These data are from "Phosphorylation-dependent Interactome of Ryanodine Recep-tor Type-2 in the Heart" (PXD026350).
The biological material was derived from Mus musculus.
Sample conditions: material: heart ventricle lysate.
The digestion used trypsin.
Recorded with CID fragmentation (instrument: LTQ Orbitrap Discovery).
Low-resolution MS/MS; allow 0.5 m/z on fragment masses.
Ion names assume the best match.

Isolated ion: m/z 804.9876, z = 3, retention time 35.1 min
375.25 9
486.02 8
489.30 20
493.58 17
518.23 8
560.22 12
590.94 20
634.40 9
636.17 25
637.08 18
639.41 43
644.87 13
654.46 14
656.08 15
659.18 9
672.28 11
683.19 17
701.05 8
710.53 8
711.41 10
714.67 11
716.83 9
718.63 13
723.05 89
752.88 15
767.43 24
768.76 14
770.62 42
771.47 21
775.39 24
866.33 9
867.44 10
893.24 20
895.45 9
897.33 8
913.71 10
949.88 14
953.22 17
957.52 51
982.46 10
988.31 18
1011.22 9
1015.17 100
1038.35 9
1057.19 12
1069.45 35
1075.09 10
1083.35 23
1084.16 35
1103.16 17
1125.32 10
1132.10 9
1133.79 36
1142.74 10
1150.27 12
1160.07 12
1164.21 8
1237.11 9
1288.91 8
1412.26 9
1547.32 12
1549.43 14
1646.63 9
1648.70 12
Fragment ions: 636.17 (b11-H2O^2), 639.41 (y5), 656.08 (y11^2), 723.05 (y18^3), 767.43 (y6), 770.62 (y13^2), 866.33 (y7), 893.24 (y15^2), 957.52 (y16^2), 988.31 (b8), 1015.17 (y17^2), 1069.45 (b18^2), 1083.35 (y18^2), 1103.16 (b9), 1133.79 (b19^2), 1547.32 (b13), 1646.63 (b14)
Candidate: SC[+57.0215]HDEEDDDGEEEVKSFEEK (confidence 0.99)
Modifications: carbamidomethylation on C2
Chemical formula: C96H141N25O46S
Share of listed intensity explained: 49%
Measured neutral mass: 2411.941 Da
Order not fixed by the main ion series: S1-C2, E6-D7, G10-E13, S16-E18